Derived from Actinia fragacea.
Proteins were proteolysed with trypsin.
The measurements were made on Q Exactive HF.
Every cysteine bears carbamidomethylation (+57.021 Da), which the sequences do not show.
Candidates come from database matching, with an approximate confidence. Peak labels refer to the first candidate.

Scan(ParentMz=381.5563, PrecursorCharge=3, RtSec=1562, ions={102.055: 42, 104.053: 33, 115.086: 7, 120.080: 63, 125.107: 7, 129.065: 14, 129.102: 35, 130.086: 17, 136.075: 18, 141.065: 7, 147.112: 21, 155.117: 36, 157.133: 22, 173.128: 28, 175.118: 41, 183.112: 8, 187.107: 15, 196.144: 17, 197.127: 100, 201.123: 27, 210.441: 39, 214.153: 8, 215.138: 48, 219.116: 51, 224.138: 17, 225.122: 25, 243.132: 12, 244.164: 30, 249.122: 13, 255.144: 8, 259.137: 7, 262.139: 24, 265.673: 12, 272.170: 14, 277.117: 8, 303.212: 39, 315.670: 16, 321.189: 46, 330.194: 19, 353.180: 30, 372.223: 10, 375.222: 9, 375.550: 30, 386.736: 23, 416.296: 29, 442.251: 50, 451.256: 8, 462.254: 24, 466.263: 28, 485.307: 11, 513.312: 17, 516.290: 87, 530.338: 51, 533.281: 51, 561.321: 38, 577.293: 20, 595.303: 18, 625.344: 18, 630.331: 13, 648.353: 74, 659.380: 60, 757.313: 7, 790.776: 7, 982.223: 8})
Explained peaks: 175.118 is y1; 303.212 is y2; 416.296 is y3; 530.338 is y4; 265.673 is y4^2; 659.380 is y5; 330.194 is y5^2; 386.736 is y6^2; 451.256 is y7^2; 513.312 is y4-17; 321.189 is y5-18^2; 442.251 is y7-18^2; 224.138 is b2-18; 225.122 is b2-17; 353.180 is b3-18; 466.263 is b4-18; 595.303 is b5-18; 214.153 is a2; 375.550 is p-18^3; 102.055 is immonium E
Peptide call: QLEIENLKR
Assignment confidence: 99%
Not ruled out: nothing close
PTMs: none
Precursor error: +1.4 ppm
From protein: Major antigen-like (LOC116302485, A0A6P8ILG1)
Residues: 91-99
Specificity: one end was not made by the enzyme
Order not shown by the fragments: Q1-L2